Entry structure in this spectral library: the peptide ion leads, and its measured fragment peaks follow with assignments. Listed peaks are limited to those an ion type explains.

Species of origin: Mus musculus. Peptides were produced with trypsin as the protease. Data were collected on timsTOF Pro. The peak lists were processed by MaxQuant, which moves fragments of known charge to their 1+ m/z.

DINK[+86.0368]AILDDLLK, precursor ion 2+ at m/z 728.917
900.540 -- 100 = y8
716.418 -- 81 = y6
1228.717 -- 66 = y10
603.333 -- 52 = y5
628.330 -- 48 = b5
557.292 -- 47 = b4
741.411 -- 38 = b6
829.501 -- 27 = y7
343.163 -- 10 = b3
329.182 -- 9 = NK[+86.0368] internal
1114.672 -- 8 = y9
724.385 -- 7 = b6-NH3
611.298 -- 6 = b5-NH3
529.299 -- 5 = a4
854.493 -- 4 = b7
488.311 -- 4 = y4
600.331 -- 3 = a5
Probability: 90%

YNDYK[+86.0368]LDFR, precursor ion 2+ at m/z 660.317
1042.518 -- 100 = y7
651.314 -- 81 = precursor-H2O++
550.294 -- 69 = y4
764.423 -- 62 = y5
393.138 -- 36 = b3
1156.563 -- 33 = y8
927.491 -- 30 = y6
437.211 -- 29 = y3
746.416 -- 18 = y5-H2O
322.183 -- 18 = y2
556.200 -- 17 = b4
521.759 -- 17 = y7++
998.442 -- 13 = b7
Probability: 90%